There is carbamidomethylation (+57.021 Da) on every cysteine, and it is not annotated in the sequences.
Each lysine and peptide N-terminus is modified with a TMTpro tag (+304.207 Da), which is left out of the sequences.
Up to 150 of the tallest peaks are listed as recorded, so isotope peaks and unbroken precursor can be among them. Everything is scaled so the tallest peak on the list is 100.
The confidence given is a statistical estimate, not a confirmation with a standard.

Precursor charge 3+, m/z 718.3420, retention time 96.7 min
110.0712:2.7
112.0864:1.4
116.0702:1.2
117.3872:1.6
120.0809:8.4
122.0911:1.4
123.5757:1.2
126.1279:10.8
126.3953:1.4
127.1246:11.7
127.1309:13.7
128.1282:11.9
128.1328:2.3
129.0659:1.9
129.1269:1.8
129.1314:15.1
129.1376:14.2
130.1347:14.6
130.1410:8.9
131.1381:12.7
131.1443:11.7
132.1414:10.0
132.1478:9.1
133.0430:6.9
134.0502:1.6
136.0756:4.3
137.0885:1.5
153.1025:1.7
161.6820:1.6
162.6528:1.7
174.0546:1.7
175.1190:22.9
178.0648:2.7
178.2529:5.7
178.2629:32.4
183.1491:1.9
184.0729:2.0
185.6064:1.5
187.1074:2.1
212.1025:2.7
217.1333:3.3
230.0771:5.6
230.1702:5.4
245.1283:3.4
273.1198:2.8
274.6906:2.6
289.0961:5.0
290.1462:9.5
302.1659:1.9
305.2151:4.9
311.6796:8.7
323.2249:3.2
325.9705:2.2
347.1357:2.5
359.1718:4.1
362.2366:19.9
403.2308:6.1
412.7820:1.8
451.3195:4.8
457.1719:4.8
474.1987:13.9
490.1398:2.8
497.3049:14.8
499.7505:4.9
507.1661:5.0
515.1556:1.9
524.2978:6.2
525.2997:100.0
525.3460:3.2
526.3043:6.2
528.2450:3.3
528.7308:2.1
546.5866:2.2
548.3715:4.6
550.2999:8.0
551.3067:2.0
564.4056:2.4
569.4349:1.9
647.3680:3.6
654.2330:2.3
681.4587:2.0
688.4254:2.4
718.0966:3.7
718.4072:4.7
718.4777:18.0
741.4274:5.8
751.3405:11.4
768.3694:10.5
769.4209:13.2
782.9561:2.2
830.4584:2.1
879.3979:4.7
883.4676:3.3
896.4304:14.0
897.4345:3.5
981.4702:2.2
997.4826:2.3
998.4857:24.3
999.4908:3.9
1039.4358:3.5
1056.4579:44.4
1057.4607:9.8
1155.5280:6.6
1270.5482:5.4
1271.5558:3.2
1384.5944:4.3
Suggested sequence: GYPFNDVCQW[Dioxidation]FIDR
Confidence in the match: 90%
Modifications: dioxidation on W10; Elemental formula: C92[13C]7H138N22[15N]2O28S; Monoisotopic mass: 2152.0009 Da; Error: +1.5 ppm; Intensity explained: 76%; Bonds covered: 12 of 13; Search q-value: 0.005; Protein: Sarcalumenin (Srl, Q7TQ48); Residues: 203-216; Organism: Mus musculus; Measured neutral mass: 2152.004 Da
Interpreted peaks: 175.1190 [y1], 290.1462 [y2], 403.2308 [y3], 550.2999 [y4], 768.3694 [y5], 896.4304 [y6], 1056.4579 [y7], 528.7308 [y7++], 1155.5280 [y8], 1270.5482 [y9], 1384.5944 [y10], 362.2366 [b1], 525.2997 [b2], 769.4209 [b4], 883.4676 [b5], 998.4857 [b6], 273.1198 [y2-NH3], 751.3405 [y5-NH3], 879.3979 [y6-NH3], 1039.4358 [y7-NH3], 981.4702 [b6-NH3], 497.3049 [a2], 741.4274 [a4], 217.1333 [PF-CO internal], 230.0771 [ND internal], 245.1283 [PF internal], 289.0961 [CQ internal], 347.1357 [QW[Dioxidation] internal], 359.1718 [PFN internal], 474.1987 [PFND internal], 507.1661 [CQW[Dioxidation] internal], 654.2330 [CQW[Dioxidation]F internal], 112.0864 [imm. R-NH3], 120.0809 [imm. F], 133.0430 [imm. C(cam)], 136.0756 [imm. Y], 305.2151 [cleaved tag], 126.1279 [reporter ion], 127.1246 [reporter ion], 127.1309 [reporter ion], 128.1282 [reporter ion], 128.1328 [reporter ion], 129.1269 [reporter ion], 129.1314 [reporter ion], 129.1376 [reporter ion], 130.1347 [reporter ion], 130.1410 [reporter ion], 131.1381 [reporter ion], 131.1443 [reporter ion], 132.1414 [reporter ion], 132.1478 [reporter ion], 526.3043 [b2 iso1], 551.3067 [y4 iso1], 897.4345 [y6 iso1], 999.4908 [b6 iso1], 1057.4607 [y7 iso1], 1271.5558 [y9 iso1]

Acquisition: Taxonomy: Mus musculus. Heart tissue was minced, homogenized and lysed in 9 M urea, 50 mM Tris pH 8 with phosphatase and protease inhibitors. LC-MS/MS was run on an Orbitrap Fusion Lumos. Experimental condition: material: heart. The proteins were cleaved with trypsin. Instrument used: Orbitrap Fusion Lumos. Fragmentation used: HCD.